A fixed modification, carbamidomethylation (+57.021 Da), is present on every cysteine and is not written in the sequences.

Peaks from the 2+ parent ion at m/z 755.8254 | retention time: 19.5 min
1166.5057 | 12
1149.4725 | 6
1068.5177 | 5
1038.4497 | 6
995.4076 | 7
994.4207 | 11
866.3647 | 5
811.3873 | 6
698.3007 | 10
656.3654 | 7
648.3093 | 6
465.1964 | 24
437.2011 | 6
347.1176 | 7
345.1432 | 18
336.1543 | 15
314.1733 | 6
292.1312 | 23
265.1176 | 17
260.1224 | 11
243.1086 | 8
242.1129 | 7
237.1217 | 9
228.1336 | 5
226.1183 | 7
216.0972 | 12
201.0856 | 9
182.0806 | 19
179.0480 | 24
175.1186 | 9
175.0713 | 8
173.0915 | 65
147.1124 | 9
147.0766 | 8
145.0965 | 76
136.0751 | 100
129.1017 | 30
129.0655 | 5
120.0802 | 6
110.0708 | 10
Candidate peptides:
* TASSGDYNKNQYY, 85%
Mods: none | Elemental formula: C65H91N17O25 | Theoretical neutral mass: 1509.6372 Da | Precursor mass error: -0.6 ppm | Bond coverage: 5 of 12 | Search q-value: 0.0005 | Neutral mass: 1509.636 Da
Peak annotations: 182.08 y1, 345.14 y2, 173.09 b2, 260.12 b3, 1038.45 b10, 1166.51 b11, 242.11 b3-H2O, 1149.47 b11-NH3, 145.10 a2, 147.08 int SS-CO, 175.07 int SS, 243.11 int NQ, 347.12 int SSGD, 136.08 imm Y

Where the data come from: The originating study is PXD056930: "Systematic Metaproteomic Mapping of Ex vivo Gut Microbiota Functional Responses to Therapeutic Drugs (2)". enzyme=trypsin. Spectra were acquired by HCD fragmentation; the instrument was Orbitrap Exploris 480.